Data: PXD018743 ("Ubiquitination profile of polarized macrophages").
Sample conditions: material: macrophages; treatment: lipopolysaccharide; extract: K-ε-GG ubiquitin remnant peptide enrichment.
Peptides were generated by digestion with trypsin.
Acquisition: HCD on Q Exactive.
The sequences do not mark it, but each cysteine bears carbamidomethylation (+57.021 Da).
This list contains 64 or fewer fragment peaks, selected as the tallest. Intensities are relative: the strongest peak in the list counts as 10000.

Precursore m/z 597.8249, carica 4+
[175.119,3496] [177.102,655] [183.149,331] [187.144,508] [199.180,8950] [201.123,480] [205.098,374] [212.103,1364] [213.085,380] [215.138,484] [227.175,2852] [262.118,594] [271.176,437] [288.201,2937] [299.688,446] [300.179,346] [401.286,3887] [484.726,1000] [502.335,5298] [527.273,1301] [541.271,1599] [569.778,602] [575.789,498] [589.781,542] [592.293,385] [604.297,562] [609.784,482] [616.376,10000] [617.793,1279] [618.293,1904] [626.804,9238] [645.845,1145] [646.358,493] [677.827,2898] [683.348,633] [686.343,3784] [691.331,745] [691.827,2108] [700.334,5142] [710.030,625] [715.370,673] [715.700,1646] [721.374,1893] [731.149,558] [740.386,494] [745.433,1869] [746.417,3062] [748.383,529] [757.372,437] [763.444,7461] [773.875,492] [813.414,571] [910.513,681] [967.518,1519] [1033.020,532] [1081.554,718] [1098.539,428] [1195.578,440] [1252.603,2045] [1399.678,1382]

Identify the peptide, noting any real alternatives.
ILPNK(+114.04)NRDELNGFFNTLIR (prob. 99%)

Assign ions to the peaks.
175.119: y1, 288.201: y2, 401.286: y3, 502.335: y4, 616.376: y5, 763.444: y6, 910.513: y7, 1033.020: y16++, 1081.554: y17++, 721.374: y17+++, 227.175: b2, 813.414: b13++, 271.176: y2-NH3, 299.688: y5-H2O++, 300.179: y5-NH3++, 745.433: y6-H2O, 746.417: y6-NH3, 645.845: b10-NH3++, 199.180: a2, 177.102: int. GF-CO, 187.144: int. TL-CO, 205.098: int. GF, 212.103: int. PN, 215.138: int. TL, 262.118: int. FN

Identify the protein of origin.
Thromboxane-A synthase (Tbxas1, P36423), residues 242 to 260.

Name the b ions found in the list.
b2 and b13.

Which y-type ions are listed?
y1, y2, y3, y4, y5, y6, y7, y16 and y17.